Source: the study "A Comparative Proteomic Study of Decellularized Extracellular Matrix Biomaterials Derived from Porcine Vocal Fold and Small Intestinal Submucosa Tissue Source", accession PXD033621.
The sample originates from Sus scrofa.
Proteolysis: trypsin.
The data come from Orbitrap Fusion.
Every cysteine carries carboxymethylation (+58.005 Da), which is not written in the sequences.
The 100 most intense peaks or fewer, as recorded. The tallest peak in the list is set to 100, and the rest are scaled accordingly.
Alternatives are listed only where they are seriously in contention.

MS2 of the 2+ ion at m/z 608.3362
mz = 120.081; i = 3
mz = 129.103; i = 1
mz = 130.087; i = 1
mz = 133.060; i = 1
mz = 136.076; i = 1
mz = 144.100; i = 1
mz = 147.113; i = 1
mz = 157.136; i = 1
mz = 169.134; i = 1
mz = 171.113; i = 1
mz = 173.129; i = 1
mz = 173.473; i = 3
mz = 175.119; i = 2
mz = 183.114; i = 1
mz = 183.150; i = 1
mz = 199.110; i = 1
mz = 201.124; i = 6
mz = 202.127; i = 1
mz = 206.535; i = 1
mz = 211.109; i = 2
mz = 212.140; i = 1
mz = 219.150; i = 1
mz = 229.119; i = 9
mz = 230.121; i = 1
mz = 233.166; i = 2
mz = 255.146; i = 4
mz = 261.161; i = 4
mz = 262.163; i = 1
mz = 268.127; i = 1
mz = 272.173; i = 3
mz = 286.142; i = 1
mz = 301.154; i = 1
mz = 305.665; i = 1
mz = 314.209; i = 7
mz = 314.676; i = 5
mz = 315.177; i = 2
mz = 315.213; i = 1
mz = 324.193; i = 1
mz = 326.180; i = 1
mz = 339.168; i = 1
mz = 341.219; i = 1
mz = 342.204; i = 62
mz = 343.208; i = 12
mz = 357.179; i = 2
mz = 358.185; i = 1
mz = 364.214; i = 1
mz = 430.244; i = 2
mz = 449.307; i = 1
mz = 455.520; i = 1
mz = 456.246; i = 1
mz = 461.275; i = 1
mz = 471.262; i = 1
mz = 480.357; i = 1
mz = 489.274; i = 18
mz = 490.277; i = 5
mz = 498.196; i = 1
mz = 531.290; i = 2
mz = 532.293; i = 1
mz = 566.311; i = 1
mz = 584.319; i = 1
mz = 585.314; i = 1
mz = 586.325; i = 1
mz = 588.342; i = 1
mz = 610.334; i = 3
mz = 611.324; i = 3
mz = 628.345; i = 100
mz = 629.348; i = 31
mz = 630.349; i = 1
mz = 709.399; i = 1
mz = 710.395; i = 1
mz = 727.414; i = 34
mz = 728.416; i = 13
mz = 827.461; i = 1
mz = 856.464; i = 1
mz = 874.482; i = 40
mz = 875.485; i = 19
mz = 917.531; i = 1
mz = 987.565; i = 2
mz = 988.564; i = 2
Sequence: [Formyl]-SILFVPTSAPR, probable, 90%
Modifications: formylation on the N-terminus | Elemental formula: C56H90N14O16 | Calculated mass: 1214.6659 Da | Measured neutral mass: 1214.658 Da | Residues whose order the peaks leave open: S1-I2, S8-A9
Fragment annotation: 175.119 is y1+, 272.173 is y2+, 430.244 is y4+, 531.290 is y5+, 628.345 is y6+, 314.676 is y6++, 727.414 is y7+, 364.214 is y7++, 874.482 is y8+, 987.565 is y9+, 229.119 is b2+, 342.204 is b3+, 489.274 is b4+, 588.342 is b5+, 255.146 is y2-NH3+, 326.180 is y3-NH3+, 610.334 is y6-H2O+, 611.324 is y6-NH3+, 709.399 is y7-H2O+, 856.464 is y8-H2O+, 211.109 is b2-H2O+, 324.193 is b3-H2O+, 471.262 is b4-H2O+, 201.124 is a2+, 314.209 is a3+, 461.275 is a4+, 171.113 is internal PT-CO, 199.110 is internal PT, 233.166 is internal LF-CO, 261.161 is internal LF, 286.142 is internal PTS, 357.179 is internal PTSA, 120.081 is F immonium, 202.127 is a2+ isotope, 230.121 is b2+ isotope, 262.163 is internal LF isotope, 315.177 is y6++ isotope, 315.213 is a3+ isotope, 343.208 is b3+ isotope, 358.185 is internal PTSA isotope, 490.277 is b4+ isotope, 532.293 is y5+ isotope, 629.348 is y6+ isotope, 630.349 is y6+ 2nd isotope, 728.416 is y7+ isotope, 875.485 is y8+ isotope, 988.564 is y9+ isotope